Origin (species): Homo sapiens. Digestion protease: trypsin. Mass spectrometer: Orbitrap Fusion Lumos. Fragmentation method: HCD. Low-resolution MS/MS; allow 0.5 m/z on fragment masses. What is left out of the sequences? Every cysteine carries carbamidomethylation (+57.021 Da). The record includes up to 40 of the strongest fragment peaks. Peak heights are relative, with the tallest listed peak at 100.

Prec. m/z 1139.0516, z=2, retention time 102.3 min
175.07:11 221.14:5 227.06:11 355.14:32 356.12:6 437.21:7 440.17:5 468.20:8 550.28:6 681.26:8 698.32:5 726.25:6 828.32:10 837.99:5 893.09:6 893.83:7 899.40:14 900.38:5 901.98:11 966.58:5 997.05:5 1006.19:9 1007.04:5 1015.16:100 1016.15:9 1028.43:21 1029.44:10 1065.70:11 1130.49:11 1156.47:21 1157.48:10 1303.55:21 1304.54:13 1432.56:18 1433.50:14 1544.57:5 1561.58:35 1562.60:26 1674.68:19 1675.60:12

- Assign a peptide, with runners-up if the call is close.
  - FTPEQIEEFKEAFMLFDR (99%)

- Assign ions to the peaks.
  175.07 y1, 221.14 a2, 437.21 y3, 550.28 y4, 681.26 y5, 698.32 b6-H2O, 828.32 y6 or b7-NH3, 837.99 y13++, 893.09 y14-H2O++, 899.40 y7, 900.38 y7 isotope, 901.98 y14++, 966.58 y15++, 1006.19 y16-H2O++, 1015.16 y16++, 1028.43 y8, 1029.44 y8 isotope, 1065.70 y17++, 1156.47 y9, 1157.48 y9 isotope, 1303.55 y10, 1304.54 y10 isotope, 1432.56 y11, 1433.50 y11 isotope, 1544.57 y12-NH3, 1561.58 y12, 1562.60 y12 isotope, 1674.68 y13, 1675.60 y13 isotope